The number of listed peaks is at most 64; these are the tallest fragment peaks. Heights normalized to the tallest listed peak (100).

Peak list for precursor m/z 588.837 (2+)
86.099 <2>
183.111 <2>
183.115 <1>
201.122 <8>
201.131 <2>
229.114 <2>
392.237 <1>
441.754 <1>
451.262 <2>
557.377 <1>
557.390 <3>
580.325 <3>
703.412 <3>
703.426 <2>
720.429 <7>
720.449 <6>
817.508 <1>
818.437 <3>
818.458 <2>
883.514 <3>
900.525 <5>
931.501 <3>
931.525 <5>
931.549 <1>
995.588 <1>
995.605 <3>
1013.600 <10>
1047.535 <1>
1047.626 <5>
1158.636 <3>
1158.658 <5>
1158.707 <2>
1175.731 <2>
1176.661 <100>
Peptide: EVLDLRRLY [almost certain, 99%]
PTMs: none | Chemical formula: C53H89N15O15 | Theoretical neutral mass: 1175.6663 Da | Matched intensity: 70% | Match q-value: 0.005 | Order taken from the database: L3-D4, L5-R6
Marked peaks:
- immonium L/I, 86.099
- a2+, 201.122
- b2+, 229.114
- b7++, 441.754
- y3+, 451.262
- prec-NH3++, 580.325
- y5-NH3+, 703.426
- y5+, 720.449
- y6-NH3+, 818.458
- y7-NH3+, 931.525
- b8+, 995.605
- y8+, 1047.626
- prec+, 1176.661

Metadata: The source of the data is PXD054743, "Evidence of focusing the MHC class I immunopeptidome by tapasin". The sample was obtained from Homo sapiens. The study asks whether the peptide-editing chaperone tapasin focuses the MHC class I peptide repertoire toward high-affinity ligands. MHC class I peptides were eluted from 721.220 cells engineered to express tapasin and one of three closely related allomorphs: HLA-B*44:02 (tapasin dependent), HLA-B*44:05 (tapasin independent) or HLA-B*44:05 W147A (tapasin dependent). The peptides of each line were fractionated into pools and analysed by mass spectrometry. Recorded for this sample: strain: LCL 721.220; material: B-lymphoblast cell line; genotype: HLA-B*44:02 with tapasin; extract: MHC class I immunoaffinity purified peptides, acid eluted; fraction: 3. The peptides were not produced by a protease digestion step. Spectra from TripleTOF 5600.